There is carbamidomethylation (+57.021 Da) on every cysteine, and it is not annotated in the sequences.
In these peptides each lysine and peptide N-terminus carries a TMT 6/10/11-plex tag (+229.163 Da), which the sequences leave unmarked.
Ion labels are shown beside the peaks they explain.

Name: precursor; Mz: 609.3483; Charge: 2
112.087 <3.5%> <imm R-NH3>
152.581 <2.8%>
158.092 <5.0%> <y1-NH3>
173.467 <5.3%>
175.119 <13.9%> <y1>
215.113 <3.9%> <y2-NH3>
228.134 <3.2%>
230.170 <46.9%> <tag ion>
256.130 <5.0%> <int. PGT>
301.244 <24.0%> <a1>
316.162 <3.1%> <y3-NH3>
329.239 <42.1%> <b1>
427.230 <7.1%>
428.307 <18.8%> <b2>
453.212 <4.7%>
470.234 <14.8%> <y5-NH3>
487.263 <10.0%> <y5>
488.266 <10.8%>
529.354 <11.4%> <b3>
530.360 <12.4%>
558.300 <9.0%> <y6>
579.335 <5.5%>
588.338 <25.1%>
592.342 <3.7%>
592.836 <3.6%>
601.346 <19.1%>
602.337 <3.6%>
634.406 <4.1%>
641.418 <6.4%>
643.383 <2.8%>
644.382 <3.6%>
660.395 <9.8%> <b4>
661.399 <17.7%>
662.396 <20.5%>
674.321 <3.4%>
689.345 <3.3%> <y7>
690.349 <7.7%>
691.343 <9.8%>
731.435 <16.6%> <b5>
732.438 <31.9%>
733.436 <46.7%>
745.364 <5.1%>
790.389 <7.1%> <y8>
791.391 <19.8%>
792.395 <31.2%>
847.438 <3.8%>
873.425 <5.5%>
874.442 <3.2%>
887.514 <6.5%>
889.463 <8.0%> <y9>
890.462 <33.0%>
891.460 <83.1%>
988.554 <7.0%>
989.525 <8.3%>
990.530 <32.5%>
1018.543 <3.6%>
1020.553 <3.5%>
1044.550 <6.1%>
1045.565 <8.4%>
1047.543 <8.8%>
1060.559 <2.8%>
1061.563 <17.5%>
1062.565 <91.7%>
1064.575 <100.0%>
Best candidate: VVTMAPGTGR - 0.99
Formula: C49[13C]4H93N14[15N]O15S | Theoretical neutral mass: 1216.6801 Da | Precursor mass error: +1.6 ppm | Intensity explained: 26% | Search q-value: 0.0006 | Order not shown by the fragments: P6-G9

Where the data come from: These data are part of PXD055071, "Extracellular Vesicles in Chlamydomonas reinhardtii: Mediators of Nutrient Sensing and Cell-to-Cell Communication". Source organism: Chlamydomonas reinhardtii. Sample conditions: material: extracellular vesicles from culture medium. Proteins were subjected to digestion with trypsin. These are HCD spectra acquired on Orbitrap Fusion.